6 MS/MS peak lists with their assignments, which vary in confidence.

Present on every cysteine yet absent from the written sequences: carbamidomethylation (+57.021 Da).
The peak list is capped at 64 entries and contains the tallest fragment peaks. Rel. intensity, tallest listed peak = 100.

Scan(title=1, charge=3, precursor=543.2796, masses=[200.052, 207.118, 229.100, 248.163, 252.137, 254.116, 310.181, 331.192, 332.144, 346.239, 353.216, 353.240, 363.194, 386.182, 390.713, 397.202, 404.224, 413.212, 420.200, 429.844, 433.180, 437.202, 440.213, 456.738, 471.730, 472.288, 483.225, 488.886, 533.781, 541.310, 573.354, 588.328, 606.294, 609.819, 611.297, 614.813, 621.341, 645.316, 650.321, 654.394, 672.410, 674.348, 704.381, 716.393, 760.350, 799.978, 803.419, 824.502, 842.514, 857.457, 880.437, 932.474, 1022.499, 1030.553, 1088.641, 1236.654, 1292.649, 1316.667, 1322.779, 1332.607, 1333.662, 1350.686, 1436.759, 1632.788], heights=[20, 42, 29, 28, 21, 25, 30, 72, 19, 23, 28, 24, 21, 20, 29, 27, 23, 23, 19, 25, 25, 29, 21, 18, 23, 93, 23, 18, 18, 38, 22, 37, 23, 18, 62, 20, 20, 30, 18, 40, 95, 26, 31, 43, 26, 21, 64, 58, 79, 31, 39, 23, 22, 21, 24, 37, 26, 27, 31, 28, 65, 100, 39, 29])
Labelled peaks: {"588.328": "y4", "716.393": "y5 +Q", "803.419": "y6 +S", "386.182": "b3 +NRD", "483.225": "b4 +P", "611.297": "b5 +Q", "413.212": "b7(2+) +LT", "456.738": "b8(2+) +S", "1022.499": "b9-H2O"}
Hits: {"NRDPQLTSQWVQR": 0.90}
Modifications: none; Order not shown by the fragments: N1-D3, L6-T7, W10-R13

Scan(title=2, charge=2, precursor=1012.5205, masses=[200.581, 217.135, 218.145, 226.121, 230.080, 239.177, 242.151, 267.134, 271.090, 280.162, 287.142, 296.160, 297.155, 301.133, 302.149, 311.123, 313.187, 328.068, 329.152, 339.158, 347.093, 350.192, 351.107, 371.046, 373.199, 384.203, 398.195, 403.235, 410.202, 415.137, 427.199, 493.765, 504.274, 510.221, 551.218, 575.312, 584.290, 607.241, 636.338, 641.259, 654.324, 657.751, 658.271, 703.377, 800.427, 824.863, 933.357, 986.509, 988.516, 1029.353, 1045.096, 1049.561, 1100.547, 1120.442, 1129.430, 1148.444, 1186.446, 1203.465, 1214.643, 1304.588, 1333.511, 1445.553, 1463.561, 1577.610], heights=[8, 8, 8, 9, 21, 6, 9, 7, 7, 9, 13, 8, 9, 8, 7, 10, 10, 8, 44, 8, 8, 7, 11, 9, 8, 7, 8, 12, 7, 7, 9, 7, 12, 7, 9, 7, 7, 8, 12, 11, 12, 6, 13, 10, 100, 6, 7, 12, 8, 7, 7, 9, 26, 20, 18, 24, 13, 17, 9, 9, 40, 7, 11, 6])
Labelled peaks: {"636.338": "y6", "1049.561": "y10", "230.080": "b2 +ND", "329.152": "b3 +V", "607.241": "b5 +YD", "313.187": "y3-H2O"}
Hits: {"NDVYDVGVLAQITSAFPSK": 0.90}
Modifications: none; Order not shown by the fragments: N1-D2, Y4-D5, V6-L9, A10-T13, S14-K19

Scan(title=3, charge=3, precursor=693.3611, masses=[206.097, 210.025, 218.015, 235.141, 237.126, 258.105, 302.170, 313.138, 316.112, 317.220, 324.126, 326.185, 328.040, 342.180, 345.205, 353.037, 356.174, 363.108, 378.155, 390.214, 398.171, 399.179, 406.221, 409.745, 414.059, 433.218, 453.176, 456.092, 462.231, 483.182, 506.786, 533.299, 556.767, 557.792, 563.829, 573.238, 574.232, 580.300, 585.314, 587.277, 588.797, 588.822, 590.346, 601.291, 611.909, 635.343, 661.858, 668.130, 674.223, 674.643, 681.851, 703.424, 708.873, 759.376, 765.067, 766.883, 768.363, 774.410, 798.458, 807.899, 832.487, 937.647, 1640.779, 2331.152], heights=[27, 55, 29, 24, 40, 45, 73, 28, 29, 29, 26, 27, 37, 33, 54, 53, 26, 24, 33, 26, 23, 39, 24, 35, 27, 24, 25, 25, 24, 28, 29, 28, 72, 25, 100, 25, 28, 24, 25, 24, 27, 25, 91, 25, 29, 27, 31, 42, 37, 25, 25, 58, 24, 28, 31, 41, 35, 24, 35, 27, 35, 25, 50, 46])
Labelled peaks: {"590.346": "y5", "703.424": "y6 +I", "588.797": "y10(2+)", "681.851": "y12(2+) +GE", "766.883": "y14(2+) +GL", "302.170": "b3 +TSI", "433.218": "b4 +M", "580.300": "y10-NH3(2+)", "585.314": "b6-H2O"}
Hits: {"TSIMLGLGETDEQITQTLK": 0.90}
Modifications: none; Order not shown by the fragments: T1-I3, G6-L7, G8-E9, T10-Q13, T15-K19

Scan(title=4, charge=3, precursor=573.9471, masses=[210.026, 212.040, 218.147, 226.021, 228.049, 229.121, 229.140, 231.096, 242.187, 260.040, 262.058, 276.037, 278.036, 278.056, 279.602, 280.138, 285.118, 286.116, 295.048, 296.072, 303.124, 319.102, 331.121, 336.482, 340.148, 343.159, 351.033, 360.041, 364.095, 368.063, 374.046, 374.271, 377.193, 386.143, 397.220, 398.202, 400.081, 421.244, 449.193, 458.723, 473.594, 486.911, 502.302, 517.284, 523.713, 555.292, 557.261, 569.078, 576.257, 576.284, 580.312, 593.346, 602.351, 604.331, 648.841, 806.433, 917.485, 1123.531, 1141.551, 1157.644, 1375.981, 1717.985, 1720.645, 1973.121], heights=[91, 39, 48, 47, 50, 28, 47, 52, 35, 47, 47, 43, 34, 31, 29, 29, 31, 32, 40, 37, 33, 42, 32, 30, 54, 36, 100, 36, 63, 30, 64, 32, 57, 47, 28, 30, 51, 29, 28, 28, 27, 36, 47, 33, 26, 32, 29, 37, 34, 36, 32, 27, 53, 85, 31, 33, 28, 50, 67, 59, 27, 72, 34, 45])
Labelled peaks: {"377.193": "y6(2+)", "458.723": "y7(2+) +Y", "1141.551": "y9 +PQ", "303.124": "b3 +NST", "242.187": "y2-H2O", "1123.531": "y9-H2O", "285.118": "b3-H2O", "398.202": "b4-H2O"}
Hits: {"NSTIYPQYYSNELK": 0.90}
Modifications: none; Order not shown by the fragments: N1-T3, I4-Y5, P6-Q7, Y9-K14

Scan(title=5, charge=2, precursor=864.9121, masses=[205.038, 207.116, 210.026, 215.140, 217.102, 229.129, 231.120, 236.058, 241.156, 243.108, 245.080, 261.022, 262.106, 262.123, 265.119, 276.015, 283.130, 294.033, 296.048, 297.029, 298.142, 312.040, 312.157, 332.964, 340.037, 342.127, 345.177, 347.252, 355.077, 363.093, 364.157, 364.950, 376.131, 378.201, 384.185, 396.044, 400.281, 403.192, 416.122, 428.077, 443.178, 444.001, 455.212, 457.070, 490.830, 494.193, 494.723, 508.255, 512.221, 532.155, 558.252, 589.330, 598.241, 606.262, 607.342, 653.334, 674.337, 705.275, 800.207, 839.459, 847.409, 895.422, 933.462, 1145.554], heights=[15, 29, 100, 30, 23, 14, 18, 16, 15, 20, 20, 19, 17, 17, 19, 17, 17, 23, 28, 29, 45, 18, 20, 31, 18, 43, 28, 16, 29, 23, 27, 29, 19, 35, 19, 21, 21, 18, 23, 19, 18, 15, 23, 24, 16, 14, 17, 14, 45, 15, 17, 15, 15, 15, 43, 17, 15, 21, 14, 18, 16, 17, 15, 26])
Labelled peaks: {"607.342": "y5", "933.462": "y7 +YY", "1145.554": "y9 +PD", "589.330": "y5-H2O", "403.192": "b4-H2O", "207.116": "a2"}
Hits: {"FSVSYPDYYPYSLK": 0.60}

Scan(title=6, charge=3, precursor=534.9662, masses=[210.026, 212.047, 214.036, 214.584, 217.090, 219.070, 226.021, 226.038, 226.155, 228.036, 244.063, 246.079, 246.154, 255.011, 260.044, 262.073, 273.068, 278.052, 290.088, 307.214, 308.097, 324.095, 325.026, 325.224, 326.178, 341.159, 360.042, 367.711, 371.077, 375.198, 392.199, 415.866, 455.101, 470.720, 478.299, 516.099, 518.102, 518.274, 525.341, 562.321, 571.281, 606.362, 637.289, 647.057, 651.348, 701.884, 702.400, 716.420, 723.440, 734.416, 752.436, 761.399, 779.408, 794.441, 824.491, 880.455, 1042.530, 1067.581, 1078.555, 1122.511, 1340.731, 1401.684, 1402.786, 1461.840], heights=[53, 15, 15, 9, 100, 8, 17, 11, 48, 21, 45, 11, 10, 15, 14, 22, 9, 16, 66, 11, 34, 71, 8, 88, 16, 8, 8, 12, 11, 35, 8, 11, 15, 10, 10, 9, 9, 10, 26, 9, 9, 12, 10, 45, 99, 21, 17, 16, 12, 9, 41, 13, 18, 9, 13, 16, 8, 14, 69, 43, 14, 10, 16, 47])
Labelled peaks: {"246.154": "y2 +AR", "375.198": "y3 +E", "651.348": "y5 +YL", "326.178": "y5(2+)", "779.408": "y6 +Q", "880.455": "y7 +T", "1078.555": "y9 +PT", "1402.786": "y12 +PKV", "701.884": "y12(2+)", "525.341": "b5", "723.440": "b7 +PT", "824.491": "b8 +T", "761.399": "y6-H2O", "325.224": "internal-PKV"}
Hits: {"SLPKVPTTQYLEAR": 0.99}
Modifications: none; Order not shown by the fragments: S1-L2, P3-V5, P6-T7, Y10-L11, A13-R14

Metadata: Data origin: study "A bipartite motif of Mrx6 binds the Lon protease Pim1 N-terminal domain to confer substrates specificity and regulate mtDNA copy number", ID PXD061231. The specimen is from Saccharomyces cerevisiae. Isolated mitochondria solubilised in urea/thiourea, reduced, alkylated, trypsin digested (or on-bead digestion after immunoprecipitation), C18 stage-tip desalting; nano-LC C18 90 min gradient on Impact II Q-TOF, data-dependent top-18 MS/MS. The peptides result from digestion with trypsin. MS instrument: impact II. Fragment m/z values are singly charged equivalents where a charge could be assigned, and as recorded otherwise.